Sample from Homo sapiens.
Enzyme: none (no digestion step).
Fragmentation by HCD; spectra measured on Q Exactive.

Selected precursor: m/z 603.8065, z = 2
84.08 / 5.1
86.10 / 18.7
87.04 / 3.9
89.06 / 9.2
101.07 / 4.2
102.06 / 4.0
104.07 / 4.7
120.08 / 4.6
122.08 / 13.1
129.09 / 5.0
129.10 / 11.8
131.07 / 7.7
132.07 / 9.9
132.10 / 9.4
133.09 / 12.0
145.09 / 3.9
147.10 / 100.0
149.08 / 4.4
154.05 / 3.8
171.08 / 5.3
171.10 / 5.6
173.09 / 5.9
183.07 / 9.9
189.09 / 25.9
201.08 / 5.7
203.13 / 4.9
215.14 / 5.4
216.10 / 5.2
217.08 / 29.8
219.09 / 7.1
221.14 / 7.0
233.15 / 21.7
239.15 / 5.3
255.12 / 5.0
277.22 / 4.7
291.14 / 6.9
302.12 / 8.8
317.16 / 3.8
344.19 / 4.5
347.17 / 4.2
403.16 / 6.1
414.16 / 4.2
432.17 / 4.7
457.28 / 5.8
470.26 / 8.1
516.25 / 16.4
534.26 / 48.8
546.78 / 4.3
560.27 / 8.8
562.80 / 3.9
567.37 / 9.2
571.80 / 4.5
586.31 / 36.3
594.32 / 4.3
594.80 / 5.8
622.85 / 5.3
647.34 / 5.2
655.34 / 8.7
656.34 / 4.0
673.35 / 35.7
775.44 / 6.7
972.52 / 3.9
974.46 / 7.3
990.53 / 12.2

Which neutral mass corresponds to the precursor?
1205.598 Da, calculated as (m/z − 1.00728) × 2.

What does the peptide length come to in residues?
Residue count: 11.

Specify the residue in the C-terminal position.
The residue is leucine or isoleucine (L/I).

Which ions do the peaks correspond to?
132.10 y1 | 233.15 y2 | 534.26 y5 | 647.34 y6 | 775.44 y7 | 990.53 y9 | 217.08 b2 | 432.17 b4 | 560.27 b5 | 673.35 b6 | 974.46 b9 | 215.14 y2-18 | 470.26 y5-64 | 516.25 y5-18 | 972.52 y9-18 | 414.16 b4-18 | 655.34 b6-18 | 189.09 a2 | 571.80 p-64^2 | 594.80 p-18^2 | 216.10 internal SQ | 302.12 internal PGM[Oxidation] | 344.19 internal SQK | 403.16 internal PGM[Oxidation]T | 457.28 internal SQKI | 84.08 K-17 immonium | 86.10 L/I immonium | 101.07 Q immonium | 102.06 E immonium

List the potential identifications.
SESQKIPGM[Oxidation]TL (prob. 98%)

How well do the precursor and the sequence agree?
m/z calculated: 603.8054. Resulting error: +1.9 ppm.

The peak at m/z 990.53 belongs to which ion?
The annotation at m/z 990.53 is y9, which stands for the last 9 residues (SQKIPGMTL), charge 1+.